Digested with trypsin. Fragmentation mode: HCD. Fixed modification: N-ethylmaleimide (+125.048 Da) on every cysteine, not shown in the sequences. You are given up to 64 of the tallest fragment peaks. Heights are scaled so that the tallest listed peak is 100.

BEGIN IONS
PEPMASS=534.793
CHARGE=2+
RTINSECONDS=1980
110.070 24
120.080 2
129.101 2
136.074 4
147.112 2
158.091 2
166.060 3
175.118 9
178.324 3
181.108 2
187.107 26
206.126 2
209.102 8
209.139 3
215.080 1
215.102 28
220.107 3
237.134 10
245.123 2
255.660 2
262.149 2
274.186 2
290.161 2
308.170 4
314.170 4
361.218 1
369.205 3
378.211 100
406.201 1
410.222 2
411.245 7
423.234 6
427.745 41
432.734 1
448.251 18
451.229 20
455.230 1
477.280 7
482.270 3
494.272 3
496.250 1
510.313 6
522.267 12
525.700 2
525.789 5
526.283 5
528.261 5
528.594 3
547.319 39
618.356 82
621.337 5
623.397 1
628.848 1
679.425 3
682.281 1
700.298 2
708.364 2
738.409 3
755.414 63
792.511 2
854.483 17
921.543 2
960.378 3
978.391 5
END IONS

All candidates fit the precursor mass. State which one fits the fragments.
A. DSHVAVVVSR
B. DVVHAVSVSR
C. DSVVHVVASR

B (DVVHAVSVSR). Matched b and y ion counts: 5 for A, 17 for B and 3 for C.

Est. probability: 99%
Fragment assignments:
110.07  imm(H)
158.09  y1-NH3
175.12  y1
181.11  int HA-CO
187.11  a2
209.10  int HA
209.14  int VH-CO
215.10  b2
237.13  int VH
245.12  y2-NH3
262.15  y2
308.17  int VHA
314.17  b3
361.22  y3
369.21  y7-H2O^2
378.21  y7^2
423.23  a4
427.75  y8^2
448.25  y4
451.23  b4
477.28  y9^2
494.27  a5
522.27  b5
525.79  parent-H2O^2
526.28  parent-NH3^2
547.32  y5
618.36  y6
621.34  b6
708.36  b7
755.41  y7
854.48  y8